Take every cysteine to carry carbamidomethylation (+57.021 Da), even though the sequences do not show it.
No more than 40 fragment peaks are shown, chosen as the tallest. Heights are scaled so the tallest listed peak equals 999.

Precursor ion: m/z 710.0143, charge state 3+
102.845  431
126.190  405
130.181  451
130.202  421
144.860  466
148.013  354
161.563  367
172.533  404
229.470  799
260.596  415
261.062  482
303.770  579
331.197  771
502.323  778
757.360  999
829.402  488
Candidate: RAQAQSDAPTQSEVAEGAPSK
Match confidence: 0.60
Also possible: none in contention
Neutral mass: 2127.021 Da
Annotated peaks:
102.845  431 ?
126.190  405 ?
130.181  451 ?
130.202  421 ?
144.860  466 ?
148.013  354 ?
161.563  367 ?
172.533  404 ?
229.470  799 ?
260.596  415 ?
261.062  482 ?
303.770  579 ?
331.197  771 y3
502.323  778 ?
757.360  999 b7
829.402  488 ?

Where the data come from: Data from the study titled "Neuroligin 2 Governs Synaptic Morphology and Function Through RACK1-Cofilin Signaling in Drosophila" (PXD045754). Sample source (organism): Drosophila melanogaster. Conditions of this sample: extract: affinity pull-down. Proteolysis: trypsin. The peptide ions were fragmented by HCD; the mass spectrometer was Q Exactive.